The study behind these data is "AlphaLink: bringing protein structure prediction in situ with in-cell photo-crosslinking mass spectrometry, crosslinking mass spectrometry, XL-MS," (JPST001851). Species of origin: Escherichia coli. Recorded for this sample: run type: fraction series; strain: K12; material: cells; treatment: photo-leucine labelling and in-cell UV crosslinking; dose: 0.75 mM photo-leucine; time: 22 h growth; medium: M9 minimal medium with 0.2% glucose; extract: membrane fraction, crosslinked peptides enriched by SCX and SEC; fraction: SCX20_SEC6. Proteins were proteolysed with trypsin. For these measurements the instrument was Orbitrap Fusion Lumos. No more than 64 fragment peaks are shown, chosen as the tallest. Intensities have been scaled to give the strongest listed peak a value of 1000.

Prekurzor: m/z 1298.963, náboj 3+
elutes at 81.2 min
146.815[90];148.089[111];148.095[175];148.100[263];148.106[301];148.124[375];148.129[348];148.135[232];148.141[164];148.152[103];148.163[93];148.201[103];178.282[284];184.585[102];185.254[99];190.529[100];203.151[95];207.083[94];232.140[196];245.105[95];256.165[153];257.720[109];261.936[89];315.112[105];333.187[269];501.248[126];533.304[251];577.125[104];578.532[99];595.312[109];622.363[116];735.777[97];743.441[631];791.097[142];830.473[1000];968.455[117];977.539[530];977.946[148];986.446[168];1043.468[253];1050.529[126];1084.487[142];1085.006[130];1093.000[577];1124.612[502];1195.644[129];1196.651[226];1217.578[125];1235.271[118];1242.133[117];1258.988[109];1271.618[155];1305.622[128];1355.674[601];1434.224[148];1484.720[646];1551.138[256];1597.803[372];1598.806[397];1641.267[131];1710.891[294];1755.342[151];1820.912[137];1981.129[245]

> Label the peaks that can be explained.
232.140: y(2) +GR; 333.187: y(3) +T; 533.304: y(5) +SI; 743.441: y(7) +PL; 830.473: y(8) +S; 977.539: y(9) +F; 1124.612: y(10) +F; 1195.644: y(11) +A; 1355.674: y(12) +C[+57.0215]; 1484.720: y(13) +E; 1597.803: y(14) +L; 1710.891: y(15) +L; 1641.267: y(30)^2; 256.165: b(3) +ALA; 501.248: b(6) +MGG; 986.446: b(20)^2; 1043.468: b(21)^2 +N; 1093.000: b(22)^2 +V; 1084.487: b(22)-NH3^2; 1598.806: y(14) isotope

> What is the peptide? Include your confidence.
ALAMGGIFGGEHSGVNDETQNVLLEC[+57.0215]AFFSPLSITGR
P(correct): 99%
Not ruled out: -